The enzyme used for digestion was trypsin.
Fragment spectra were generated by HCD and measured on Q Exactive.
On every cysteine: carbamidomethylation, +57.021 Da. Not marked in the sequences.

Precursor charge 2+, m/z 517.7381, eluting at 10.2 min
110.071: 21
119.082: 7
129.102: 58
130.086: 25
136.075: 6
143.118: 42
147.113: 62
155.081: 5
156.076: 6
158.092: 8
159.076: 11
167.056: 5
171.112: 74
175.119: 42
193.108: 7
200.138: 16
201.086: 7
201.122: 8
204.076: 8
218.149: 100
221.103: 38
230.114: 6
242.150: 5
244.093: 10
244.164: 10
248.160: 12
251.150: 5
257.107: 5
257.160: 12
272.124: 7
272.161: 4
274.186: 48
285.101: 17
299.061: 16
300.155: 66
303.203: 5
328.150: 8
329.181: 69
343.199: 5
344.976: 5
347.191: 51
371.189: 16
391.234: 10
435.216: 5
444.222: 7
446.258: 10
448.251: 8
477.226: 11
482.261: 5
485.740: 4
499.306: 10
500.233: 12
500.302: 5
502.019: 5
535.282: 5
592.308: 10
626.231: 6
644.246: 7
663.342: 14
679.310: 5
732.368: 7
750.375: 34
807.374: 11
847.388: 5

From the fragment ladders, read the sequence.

A neutral mass of 1033.462 Da follows from the precursor at m/z 517.7381 with charge 2+.

y series, C-terminal end first, starting from the mass of water plus a proton (19.018):
y1 147.113: +128.095 = K
y3 391.234: +244.121 = possibly F + P, or L/I + M (order not shown)
y4 448.251: +57.017 = G
y5 535.282: +87.031 = S
y6 592.308: +57.026 = G
y7 663.342: +71.034 = A
y8 750.375: +87.033 = S
Interval from the last y ion to the full peptide (MH+): 284.09 = possibly H + M(+15.99) (order not shown)

From a start of one proton (1.007), the b ions read from the N-terminal end:
b2 285.101: +284.094 = possibly H + M(+15.99) (order not shown)
b 644.246: +359.145 = a gap (residues unknown)
Step from the final b ion to the whole peptide (MH+ - H2O): 372.21 = a gap (residues unknown)

These steps get as far as <284.094>SAGSG<244.121>K, leaving the gaps open.

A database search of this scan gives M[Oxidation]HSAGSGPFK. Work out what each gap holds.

M[Oxidation]H weighs 284.094, for the gap of 284.094.
PF weighs 244.121, for the gap of 244.121.
Total: 1033.465 Da calculated, 1033.462 Da from the precursor.

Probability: 0.99
Labelled peaks:
m/z 147.113: y1
m/z 391.234: y3
m/z 448.251: y4
m/z 535.282: y5
m/z 592.308: y6
m/z 663.342: y7
m/z 750.375: y8
m/z 444.222: y9^2
m/z 285.101: b2
m/z 644.246: b7
m/z 129.102: y1-18
m/z 130.086: y1-17
m/z 732.368: y8-18
m/z 435.216: y9-18^2
m/z 221.103: b2-64
m/z 626.231: b7-18
m/z 257.107: a2
m/z 485.740: precursor-64^2
m/z 110.071: imm. H